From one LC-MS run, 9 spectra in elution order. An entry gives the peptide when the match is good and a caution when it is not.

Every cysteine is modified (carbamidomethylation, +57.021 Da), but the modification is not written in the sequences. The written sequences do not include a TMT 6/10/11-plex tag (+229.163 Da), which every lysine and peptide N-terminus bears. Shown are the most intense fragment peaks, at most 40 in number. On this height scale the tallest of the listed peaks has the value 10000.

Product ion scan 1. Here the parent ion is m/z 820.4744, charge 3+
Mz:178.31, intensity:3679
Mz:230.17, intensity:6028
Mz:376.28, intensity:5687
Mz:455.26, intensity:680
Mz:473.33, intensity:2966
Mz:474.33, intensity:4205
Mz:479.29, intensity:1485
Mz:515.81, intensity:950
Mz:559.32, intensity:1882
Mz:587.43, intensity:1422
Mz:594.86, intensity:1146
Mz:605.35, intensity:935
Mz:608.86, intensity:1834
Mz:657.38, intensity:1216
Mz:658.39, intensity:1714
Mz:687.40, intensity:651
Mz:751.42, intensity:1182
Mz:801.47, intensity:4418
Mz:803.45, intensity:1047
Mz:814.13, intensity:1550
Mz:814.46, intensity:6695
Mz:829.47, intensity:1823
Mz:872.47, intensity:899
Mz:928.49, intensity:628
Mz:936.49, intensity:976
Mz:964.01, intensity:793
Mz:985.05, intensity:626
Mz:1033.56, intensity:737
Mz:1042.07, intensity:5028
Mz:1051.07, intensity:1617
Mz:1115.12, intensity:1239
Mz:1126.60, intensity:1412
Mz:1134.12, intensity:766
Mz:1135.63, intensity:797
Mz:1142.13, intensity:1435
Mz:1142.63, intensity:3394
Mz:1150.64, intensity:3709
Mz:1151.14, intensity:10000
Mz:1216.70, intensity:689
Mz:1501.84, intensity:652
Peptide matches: {"KQNNSSVVGERPVNDK via the M+1 peak": 0.99}
Peak annotations:
376.28	y1 +K
605.35	y3 +ND
801.47	y5 +PV
479.29	y6^2+ +R
872.47	y14^2+
936.49	y15^2+ +Q
587.43	b1 +K
515.81	b5^2+
559.32	b6^2+ +S
1216.70	b7 +V
608.86	b7^2+
658.39	b8^2+ +V
1501.84	b10 +GE
751.42	b10^2+
829.47	b11^2+ +R
1042.07	b15^2+
1126.60	y8-17
1033.56	b15-17^2+
814.13	parent-18^3+
814.46	parent-17^3+
230.17	cleaved tag

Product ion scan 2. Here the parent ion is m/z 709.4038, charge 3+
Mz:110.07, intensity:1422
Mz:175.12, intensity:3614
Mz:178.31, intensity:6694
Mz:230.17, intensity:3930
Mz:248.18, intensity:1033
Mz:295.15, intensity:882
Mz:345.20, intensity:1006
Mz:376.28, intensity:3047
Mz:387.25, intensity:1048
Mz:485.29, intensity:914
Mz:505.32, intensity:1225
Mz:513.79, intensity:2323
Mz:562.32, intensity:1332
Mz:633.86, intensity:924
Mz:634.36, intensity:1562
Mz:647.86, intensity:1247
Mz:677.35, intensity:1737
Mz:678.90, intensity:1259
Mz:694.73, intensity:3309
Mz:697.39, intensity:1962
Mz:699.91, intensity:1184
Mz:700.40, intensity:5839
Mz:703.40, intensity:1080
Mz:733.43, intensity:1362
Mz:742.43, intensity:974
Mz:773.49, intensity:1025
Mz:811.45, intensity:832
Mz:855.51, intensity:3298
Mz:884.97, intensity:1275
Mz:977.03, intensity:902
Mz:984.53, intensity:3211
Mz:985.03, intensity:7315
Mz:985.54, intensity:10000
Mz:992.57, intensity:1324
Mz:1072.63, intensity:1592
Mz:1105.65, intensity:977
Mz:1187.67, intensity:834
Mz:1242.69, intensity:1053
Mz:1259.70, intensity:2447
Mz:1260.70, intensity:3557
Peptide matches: {"KGETPETAVVEEK and a sodium ion in place of a proton (+21.982 Da), position not fixed by the fragments": 0.90}
Peak annotations:
376.28	y1 +K
505.32	y2 +E
634.36	y3 +E
733.43	y4 +V
773.49	b3 +KGE
387.25	b3^2+
647.86	b8^2+
697.39	b9^2+ +V
811.45	b11^2+ +VE
703.40	parent-18^3+
230.17	cleaved tag

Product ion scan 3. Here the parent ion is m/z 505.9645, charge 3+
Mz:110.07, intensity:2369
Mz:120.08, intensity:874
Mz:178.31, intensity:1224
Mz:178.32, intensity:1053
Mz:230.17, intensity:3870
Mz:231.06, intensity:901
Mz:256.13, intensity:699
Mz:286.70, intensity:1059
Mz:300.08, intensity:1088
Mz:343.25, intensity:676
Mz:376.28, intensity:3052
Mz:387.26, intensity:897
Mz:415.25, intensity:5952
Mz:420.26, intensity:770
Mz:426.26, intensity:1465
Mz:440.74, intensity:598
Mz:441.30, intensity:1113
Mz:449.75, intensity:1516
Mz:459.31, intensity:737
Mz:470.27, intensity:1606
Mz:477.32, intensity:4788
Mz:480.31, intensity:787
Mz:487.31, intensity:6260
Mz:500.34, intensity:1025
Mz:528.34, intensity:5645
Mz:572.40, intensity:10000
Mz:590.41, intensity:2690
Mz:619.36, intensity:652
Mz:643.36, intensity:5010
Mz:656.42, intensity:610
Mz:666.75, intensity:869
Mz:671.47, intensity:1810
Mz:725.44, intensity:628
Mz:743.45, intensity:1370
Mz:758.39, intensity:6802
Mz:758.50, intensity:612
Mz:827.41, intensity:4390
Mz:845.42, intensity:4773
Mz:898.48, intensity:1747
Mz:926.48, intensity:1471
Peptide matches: unidentified

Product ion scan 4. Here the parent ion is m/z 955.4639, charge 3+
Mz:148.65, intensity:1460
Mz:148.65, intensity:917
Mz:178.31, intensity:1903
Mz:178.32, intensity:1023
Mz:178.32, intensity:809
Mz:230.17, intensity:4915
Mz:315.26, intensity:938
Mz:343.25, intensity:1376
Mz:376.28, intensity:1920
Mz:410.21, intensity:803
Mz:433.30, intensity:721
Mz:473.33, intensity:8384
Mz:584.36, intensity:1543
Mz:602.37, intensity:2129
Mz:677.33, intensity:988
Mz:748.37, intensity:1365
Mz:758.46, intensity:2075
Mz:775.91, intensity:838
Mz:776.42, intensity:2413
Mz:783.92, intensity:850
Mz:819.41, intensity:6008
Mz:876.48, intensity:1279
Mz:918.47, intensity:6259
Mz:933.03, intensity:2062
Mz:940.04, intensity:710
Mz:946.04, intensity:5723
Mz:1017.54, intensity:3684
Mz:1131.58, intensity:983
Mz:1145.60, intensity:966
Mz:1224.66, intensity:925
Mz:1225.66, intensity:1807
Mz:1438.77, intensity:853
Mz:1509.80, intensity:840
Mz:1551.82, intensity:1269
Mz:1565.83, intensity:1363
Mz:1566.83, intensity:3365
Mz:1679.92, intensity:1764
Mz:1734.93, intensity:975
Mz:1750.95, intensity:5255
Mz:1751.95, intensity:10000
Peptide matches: {"GESSSAAVVQDDEEVDEEGVEPK via the M+1 peak": 0.99}
Peak annotations:
376.28	y1 +K
473.33	y2 +P
602.37	y3 +E
758.46	y5 +GV
1131.58	y8 +DEE
677.33	b5
748.37	b6 +A
819.41	b7 +A
918.47	b8 +V
1017.54	b9 +V
1145.60	b10 +Q
584.36	y3-18
230.17	cleaved tag

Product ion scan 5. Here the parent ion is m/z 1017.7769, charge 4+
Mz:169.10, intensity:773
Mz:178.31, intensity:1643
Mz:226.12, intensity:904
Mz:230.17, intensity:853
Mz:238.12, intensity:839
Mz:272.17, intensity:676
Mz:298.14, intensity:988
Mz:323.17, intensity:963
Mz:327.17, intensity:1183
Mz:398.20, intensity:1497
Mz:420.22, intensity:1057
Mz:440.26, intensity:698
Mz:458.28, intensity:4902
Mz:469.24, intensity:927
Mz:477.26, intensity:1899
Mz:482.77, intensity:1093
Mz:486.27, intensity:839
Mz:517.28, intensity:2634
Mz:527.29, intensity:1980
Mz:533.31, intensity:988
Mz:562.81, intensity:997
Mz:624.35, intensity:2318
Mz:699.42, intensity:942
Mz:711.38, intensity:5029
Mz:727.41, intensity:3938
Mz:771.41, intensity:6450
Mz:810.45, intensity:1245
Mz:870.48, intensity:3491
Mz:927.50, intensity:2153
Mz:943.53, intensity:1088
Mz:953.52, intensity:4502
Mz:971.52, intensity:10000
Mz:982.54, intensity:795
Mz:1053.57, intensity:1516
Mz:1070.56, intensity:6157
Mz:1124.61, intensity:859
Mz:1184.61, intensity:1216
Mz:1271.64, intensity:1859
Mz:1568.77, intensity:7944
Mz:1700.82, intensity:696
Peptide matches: {"LDPTDVTPPPPQPIPTGAAATTMPAESNPYVSPSPAPR via the M+1 peak": 0.90}
Peak annotations:
272.17	y2 +PR
440.26	y4 +PA
527.29	y5 +S
624.35	y6 +P
711.38	y7 +S
810.45	y8 +V
1070.56	y10 +PY
1184.61	y11 +N
1271.64	y12 +S
1568.77	y15 +PAE
458.28	b2 +LD
771.41	b5 +PTD
870.48	b6 +V
971.52	b7 +T
953.52	b7-18
943.53	a7
169.10	internal PA
226.12	internal PQ
298.14	internal PAE
323.17	internal PPQ
327.17	internal PTGA
398.20	internal PTGAA
420.22	internal PPPQ
469.24	internal PTGAAA
517.28	internal PPPPQ
533.31	internal PPQPI
230.17	cleaved tag

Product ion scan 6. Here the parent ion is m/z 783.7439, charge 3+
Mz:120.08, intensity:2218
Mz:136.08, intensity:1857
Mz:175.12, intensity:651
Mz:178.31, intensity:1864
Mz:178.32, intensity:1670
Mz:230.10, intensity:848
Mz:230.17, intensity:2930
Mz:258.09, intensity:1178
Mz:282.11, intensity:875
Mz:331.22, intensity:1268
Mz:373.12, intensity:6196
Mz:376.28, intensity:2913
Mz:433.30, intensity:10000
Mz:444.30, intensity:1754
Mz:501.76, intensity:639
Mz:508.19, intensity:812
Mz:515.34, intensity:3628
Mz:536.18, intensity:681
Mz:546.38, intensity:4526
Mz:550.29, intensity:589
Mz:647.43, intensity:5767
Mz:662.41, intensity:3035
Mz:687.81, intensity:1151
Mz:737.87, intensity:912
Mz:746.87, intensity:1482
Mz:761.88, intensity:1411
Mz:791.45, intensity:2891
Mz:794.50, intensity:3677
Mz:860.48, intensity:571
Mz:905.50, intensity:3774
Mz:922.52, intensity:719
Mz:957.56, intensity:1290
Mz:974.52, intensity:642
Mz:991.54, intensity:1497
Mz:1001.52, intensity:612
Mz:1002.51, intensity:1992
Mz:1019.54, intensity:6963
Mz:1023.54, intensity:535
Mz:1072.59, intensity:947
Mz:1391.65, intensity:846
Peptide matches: {"TIAFENNPCDYFTLGK via the M+1 peak": 0.99}
Peak annotations:
376.28	y1 +K
433.30	y2 +G
546.38	y3 +L
647.43	y4 +T
794.50	y5 +F
957.56	y6 +Y
1072.59	y7 +D
331.22	b1 +T
444.30	b2 +I
515.34	b3 +A
662.41	b4 +F
791.45	b5 +E
905.50	b6 +N
1019.54	b7 +N
1391.65	b10 +PCD
1001.52	b7-18
1002.51	b7-17
991.54	a7
230.10	internal PC-28
258.09	internal PC
373.12	internal PCD
536.18	internal PCDY
120.08	immonium F
136.08	immonium Y
230.17	cleaved tag

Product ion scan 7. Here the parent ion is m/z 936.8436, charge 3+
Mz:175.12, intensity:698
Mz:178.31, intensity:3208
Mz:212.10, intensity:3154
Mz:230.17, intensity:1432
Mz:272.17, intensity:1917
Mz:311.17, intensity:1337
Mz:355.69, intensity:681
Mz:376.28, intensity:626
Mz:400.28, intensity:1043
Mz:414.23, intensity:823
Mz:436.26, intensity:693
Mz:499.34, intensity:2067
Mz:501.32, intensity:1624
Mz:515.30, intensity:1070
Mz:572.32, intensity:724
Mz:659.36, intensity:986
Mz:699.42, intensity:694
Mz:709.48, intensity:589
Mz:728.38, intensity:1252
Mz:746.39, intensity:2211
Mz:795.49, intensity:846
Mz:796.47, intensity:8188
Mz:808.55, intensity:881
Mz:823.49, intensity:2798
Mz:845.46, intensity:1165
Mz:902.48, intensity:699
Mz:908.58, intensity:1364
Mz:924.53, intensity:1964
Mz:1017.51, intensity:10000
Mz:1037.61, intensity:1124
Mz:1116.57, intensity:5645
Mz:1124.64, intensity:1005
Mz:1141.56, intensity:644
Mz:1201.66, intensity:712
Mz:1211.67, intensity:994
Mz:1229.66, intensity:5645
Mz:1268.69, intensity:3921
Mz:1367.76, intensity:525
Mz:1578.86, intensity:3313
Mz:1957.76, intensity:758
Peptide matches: {"DGLGSSVGDVLPNVGSSLQPGGSLLPR via the M+1 peak": 0.99}
Peak annotations:
175.12	y1 +R
272.17	y2 +P
699.42	y7
796.47	y8 +P
924.53	y9 +Q
1037.61	y10 +L
1124.64	y11 +S
1211.67	y12 +S
1268.69	y13 +G
1367.76	y14 +V
1578.86	y16 +PN
515.30	b3 +DGL
572.32	b4 +G
659.36	b5 +S
746.39	b6 +S
845.46	b7 +V
902.48	b8 +G
1017.51	b9 +D
1116.57	b10 +V
1229.66	b11 +L
728.38	b6-18
1201.66	a11
212.10	internal PN
311.17	internal PNV
230.17	cleaved tag

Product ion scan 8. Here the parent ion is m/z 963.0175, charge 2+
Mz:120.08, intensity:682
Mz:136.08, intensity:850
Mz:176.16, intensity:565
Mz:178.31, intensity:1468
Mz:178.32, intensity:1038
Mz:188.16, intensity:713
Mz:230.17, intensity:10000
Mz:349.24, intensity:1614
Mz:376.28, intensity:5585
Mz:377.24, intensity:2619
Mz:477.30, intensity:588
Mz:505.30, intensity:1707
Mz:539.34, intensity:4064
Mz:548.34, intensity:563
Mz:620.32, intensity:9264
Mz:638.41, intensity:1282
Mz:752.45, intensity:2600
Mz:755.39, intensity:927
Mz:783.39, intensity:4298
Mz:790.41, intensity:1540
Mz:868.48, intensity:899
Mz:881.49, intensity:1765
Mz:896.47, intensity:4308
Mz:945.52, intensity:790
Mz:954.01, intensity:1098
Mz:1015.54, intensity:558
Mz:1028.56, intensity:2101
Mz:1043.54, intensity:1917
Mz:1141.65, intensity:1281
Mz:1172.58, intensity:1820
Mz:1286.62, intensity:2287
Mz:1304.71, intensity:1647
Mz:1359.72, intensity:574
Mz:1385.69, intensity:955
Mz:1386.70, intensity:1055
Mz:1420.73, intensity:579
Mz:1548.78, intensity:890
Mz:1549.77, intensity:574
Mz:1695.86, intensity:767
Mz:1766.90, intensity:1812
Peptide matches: {"FQDYLFENVYK via the M+1 peak": 0.99}
Peak annotations:
376.28	y1 +K
539.34	y2 +Y
638.41	y3 +V
752.45	y4 +N
881.49	y5 +E
1028.56	y6 +F
1141.65	y7 +L
1304.71	y8 +Y
377.24	b1 +F
505.30	b2 +Q
620.32	b3 +D
783.39	b4 +Y
896.47	b5 +L
1043.54	b6 +F
1172.58	b7 +E
1286.62	b8 +N
1385.69	b9 +V
349.24	a1
477.30	a2
755.39	a4
868.48	a5
1015.54	a6
954.01	parent-17^2+
120.08	immonium F
136.08	immonium Y
230.17	cleaved tag
1386.70	b9 isotope

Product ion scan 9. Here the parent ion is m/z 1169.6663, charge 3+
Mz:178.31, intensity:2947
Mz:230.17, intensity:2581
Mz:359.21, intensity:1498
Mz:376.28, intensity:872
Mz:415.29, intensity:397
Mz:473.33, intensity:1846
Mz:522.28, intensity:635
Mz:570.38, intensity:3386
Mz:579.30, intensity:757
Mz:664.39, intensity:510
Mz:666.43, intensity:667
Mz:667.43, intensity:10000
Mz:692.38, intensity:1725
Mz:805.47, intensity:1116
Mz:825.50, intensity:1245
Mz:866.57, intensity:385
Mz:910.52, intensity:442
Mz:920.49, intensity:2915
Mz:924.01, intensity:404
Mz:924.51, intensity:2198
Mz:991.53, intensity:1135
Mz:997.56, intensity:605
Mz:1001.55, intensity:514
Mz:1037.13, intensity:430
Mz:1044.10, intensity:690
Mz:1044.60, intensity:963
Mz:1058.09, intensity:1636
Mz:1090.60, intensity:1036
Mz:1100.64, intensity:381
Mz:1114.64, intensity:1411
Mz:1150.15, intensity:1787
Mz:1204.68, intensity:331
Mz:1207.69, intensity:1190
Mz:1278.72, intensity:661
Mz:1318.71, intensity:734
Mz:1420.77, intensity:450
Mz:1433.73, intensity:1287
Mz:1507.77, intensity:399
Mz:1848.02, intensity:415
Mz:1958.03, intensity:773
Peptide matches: {"EYGLIDAVIDDGKPGLIAPIGDGTPPPK via the M+1 peak": 0.99}
Peak annotations:
376.28	y1 +K
473.33	y2 +P
570.38	y3 +P
667.43	y4 +P
825.50	y6 +GT
997.56	y8 +GD
1207.69	y10 +PI
1278.72	y11 +A
1037.13	y17^2+
359.21	b1 +E
522.28	b2 +Y
579.30	b3 +G
692.38	b4 +L
805.47	b5 +I
920.49	b6 +D
991.53	b7 +A
1090.60	b8 +V
1318.71	b10 +ID
1433.73	b11 +D
1848.02	b13 +GK
924.51	b13^2+
1001.55	b15^2+ +PG
1058.09	b16^2+ +L
1114.64	b17^2+ +I
1150.15	b18^2+ +A
664.39	a4
415.29	internal GK
230.17	cleaved tag

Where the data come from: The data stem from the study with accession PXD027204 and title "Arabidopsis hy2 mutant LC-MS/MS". The sample was prepared from Arabidopsis thaliana. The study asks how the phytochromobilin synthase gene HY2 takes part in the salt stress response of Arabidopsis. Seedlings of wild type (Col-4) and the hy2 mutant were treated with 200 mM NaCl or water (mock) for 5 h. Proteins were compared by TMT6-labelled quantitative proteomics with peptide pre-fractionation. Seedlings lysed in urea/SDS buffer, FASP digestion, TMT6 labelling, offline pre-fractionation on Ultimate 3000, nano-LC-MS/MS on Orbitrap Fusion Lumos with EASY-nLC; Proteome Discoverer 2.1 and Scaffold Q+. Sample conditions: strain: Col-4; material: seedlings; genotype: wild type; medium: half-strength Murashige and Skoog, 1% sucrose, agar; fraction: 5. Cleavage enzyme: trypsin. Spectra from Orbitrap Fusion Lumos, fragmentation method HCD.